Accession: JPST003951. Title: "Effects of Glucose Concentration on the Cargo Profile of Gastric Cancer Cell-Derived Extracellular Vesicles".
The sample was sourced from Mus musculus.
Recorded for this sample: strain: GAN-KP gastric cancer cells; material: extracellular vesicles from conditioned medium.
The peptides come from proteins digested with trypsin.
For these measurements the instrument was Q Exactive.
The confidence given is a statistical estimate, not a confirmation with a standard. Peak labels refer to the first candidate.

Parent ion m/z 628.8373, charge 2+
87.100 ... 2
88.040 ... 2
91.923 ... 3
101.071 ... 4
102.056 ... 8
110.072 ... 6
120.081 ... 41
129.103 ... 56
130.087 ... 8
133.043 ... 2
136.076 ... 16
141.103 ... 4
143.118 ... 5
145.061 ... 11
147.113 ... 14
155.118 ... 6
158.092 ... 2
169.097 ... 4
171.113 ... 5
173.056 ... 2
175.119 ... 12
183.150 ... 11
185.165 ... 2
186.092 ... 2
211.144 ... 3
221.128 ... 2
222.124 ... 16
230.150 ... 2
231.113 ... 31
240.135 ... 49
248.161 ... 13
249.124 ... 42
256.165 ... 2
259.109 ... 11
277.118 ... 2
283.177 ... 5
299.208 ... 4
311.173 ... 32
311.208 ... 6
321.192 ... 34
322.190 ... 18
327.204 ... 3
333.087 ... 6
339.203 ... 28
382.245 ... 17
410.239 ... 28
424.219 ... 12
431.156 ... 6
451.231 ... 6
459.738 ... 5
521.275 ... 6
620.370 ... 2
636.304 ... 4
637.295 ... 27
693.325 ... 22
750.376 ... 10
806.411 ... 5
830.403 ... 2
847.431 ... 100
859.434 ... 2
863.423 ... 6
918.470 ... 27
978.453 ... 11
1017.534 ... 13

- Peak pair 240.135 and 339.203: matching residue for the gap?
  The separation is 99.068, consistent with valine (V) at residue mass 99.068.

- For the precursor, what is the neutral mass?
  Computed: 1255.660 Da. Method: (m/z − 1.00728) × 2.

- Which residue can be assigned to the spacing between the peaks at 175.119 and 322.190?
  Spacing 147.071 -> phenylalanine (F), residue mass 147.068.

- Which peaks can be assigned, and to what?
  847.43 [y7+]; 240.14 [b2+]; 249.12 [internal EF-CO]; 120.08 [F immonium]; 321.19 [b3-H2O+]; 410.24 [b4+]; 339.20 [b3+]; 918.47 [y8+]; 637.30 [y5+]; 322.19 [y2+]; 382.25 [a4+]; 222.12 [b2-H2O+]; 1017.53 [y9+]; 175.12 [y1+]; 424.22 [y7++]; 259.11 [internal EF-H2O]; 183.15 [internal PL-CO]; 750.38 [y6+]; 102.06 [E immonium]; 311.21 [a3+]; 451.23 [y3+]; 143.12 [internal VA-CO]; 171.11 [internal VA]; 459.74 [y8++]; 169.10 [internal AP]; 299.21 [internal KVA]; 101.07 [Q immonium]; 141.10 [internal AP-CO]; 211.14 [internal PL]; 158.09 [y1-NH3+]; 277.12 [internal EF]; 830.40 [y7-NH3+]

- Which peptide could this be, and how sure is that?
  (-17.03)-QKVAPLGEEFR [very high, 99%]

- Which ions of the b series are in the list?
  b2, b3 and b4.

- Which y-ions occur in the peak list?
  y1, y2, y3, y5, y6, y7, y8 and y9.

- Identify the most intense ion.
  At m/z 847.431: y7+, corresponding to the last 7 residues (PLGEEFR), charge 1+.